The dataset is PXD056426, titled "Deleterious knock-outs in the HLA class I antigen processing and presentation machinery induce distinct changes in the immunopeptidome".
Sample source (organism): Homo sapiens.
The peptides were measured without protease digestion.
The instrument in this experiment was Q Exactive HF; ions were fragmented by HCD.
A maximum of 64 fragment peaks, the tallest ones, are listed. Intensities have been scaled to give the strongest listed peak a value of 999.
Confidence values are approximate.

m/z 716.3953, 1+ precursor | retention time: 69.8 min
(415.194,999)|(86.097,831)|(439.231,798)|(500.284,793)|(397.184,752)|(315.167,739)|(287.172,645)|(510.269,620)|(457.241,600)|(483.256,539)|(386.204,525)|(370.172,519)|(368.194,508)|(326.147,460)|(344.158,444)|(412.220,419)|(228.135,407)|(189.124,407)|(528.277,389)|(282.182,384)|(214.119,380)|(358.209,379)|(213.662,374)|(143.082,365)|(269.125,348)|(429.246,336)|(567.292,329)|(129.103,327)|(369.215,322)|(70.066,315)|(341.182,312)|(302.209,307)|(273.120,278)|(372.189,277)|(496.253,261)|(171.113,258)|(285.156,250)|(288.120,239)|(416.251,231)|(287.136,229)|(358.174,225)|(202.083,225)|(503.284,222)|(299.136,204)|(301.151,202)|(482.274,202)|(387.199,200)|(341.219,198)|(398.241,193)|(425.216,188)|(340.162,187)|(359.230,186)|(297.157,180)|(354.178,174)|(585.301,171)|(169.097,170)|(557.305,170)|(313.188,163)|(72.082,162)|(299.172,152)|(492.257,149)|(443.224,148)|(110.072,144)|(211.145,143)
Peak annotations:
y_2 +GL: 189.124
y_3 +L: 302.209
y_4 +G: 359.230
y_5 +G: 416.251
y_6 +S: 503.284
b_2 +AA: 143.082
b_3 +A: 214.119
b_4 +S: 301.151
b_5 +G: 358.174
b_6 +G: 415.194
b_7 +L: 528.277
b_8 +G: 585.301
y_2-H2O: 171.113
y_4-H2O: 341.219
b_5-H2O: 340.162
b_6-H2O: 397.184
b_7-H2O: 510.269
b_8-H2O: 567.292
a_6: 387.199
a_7: 500.284
a_8: 557.305
int(SGG): 202.083
int(GGL): 228.135
int(ASGG): 273.120
int(GGLG): 285.156
int(AASG): 287.136
int(SGGL): 315.167
Imm-L/I: 86.097
Ranking: {"AAASGGLGL": "99%"}
Elemental formula: C30H53N9O11
Theoretical neutral mass: 715.3865 Da
Precursor error: +2.2 ppm
Bonds covered: 7 of 8
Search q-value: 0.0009
Protein: Myb/SANT-like DNA-binding domain-containing protein 2 (MSANTD2, Q6P1R3)
Residues: 60-68
Order not fixed by the main ion series: none